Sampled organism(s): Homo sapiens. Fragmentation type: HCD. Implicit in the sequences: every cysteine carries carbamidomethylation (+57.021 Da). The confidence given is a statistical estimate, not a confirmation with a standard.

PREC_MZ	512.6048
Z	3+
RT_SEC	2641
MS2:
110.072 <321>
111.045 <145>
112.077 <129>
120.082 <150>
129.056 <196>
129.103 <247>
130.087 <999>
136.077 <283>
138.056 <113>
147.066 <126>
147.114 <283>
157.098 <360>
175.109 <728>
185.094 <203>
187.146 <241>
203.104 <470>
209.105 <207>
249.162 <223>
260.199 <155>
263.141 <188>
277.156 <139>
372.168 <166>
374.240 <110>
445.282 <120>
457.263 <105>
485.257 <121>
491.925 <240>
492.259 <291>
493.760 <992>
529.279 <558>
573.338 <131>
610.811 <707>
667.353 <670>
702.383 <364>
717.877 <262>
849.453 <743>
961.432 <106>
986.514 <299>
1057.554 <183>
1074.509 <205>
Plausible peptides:
  TTLYAHFEQANIK | 0.99
Mods: none; Formula: C70H106N18O21; Precursor mass error: +9.5 ppm; Matched intensity: 80%; Source protein: Nucleoporin p54 (NUP54, Q7Z3B4); Protein positions: 259-271; Measured neutral mass: 1534.793 Da; Order not fixed by the main ion series: none
Matched peaks: 130.087 is y1-NH3, 493.760 is y8(2+), 849.453 is y7, 175.109 is a2, 610.811 is y10(2+), 667.353 is y11(2+), 529.279 is y9(2+), 203.104 is b2, 702.383 is y6, 110.072 is Imm-H, 986.514 is y8, 136.077 is Imm-Y, 147.114 is y1, 717.877 is y12(2+), 129.103 is y1-H2O, 249.162 is LY-CO internal, 209.105 is AH internal, 185.094 is b2-H2O, 1057.554 is y9, 372.168 is YAH internal, 260.199 is y2, 120.082 is Imm-F, 277.156 is LY internal, 573.338 is y5, 485.257 is LYAH internal, 445.282 is y4, 374.240 is y3